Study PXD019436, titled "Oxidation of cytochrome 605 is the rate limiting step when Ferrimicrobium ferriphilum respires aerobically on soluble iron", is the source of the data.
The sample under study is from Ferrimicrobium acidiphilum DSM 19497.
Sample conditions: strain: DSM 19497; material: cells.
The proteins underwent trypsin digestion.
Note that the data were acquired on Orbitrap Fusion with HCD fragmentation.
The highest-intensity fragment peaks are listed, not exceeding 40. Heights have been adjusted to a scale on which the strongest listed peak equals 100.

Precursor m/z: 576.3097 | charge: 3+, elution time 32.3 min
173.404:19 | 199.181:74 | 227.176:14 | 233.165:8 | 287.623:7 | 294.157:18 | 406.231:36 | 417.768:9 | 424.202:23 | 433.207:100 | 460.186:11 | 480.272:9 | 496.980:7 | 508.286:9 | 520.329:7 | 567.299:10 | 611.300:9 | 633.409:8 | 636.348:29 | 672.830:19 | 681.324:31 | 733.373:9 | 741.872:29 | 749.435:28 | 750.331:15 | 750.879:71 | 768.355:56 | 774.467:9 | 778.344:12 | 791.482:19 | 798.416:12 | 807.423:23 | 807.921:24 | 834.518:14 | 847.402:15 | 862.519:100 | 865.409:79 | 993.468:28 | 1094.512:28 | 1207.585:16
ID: LIGVHLTGAPSGW[Dioxidation]TSAK
Probability correct: 85%
Alternatives: something unlisted 15%
Formula: C77H123N21O24
Monoisotopic mass: 1725.9050 Da
Error: +1.3 ppm
Matched intensity: 80%
Bond coverage: 11 of 16
Source protein: aconitate hydratase (acoA3, A0A0D8FRU2)
Protein's organism: Ferrimicrobium acidiphilum
Residues whose order the peaks leave open: G3-V4, G12-W13, T14-K17
Identified fragments: 199.181 = a_2; 227.176 = b_2; 294.157 = internal-GVH; 406.231 = y_4; 424.202 = y_8-H2O^2+; 433.207 = y_8^2+; 460.186 = internal-PSGW[Dioxidation]; 520.329 = b_5; 633.409 = b_6; 672.830 = y_13^2+; 681.324 = y_6; 741.872 = y_15-H2O^2+; 750.879 = y_15^2+; 768.355 = y_7; 791.482 = b_8; 798.416 = y_16-H2O^2+; 807.423 = y_16^2+; 807.921 = y_16^2+ isotope; 834.518 = a_9; 847.402 = y_8-H2O; 862.519 = b_9; 865.409 = y_8; 993.468 = y_10; 1094.512 = y_11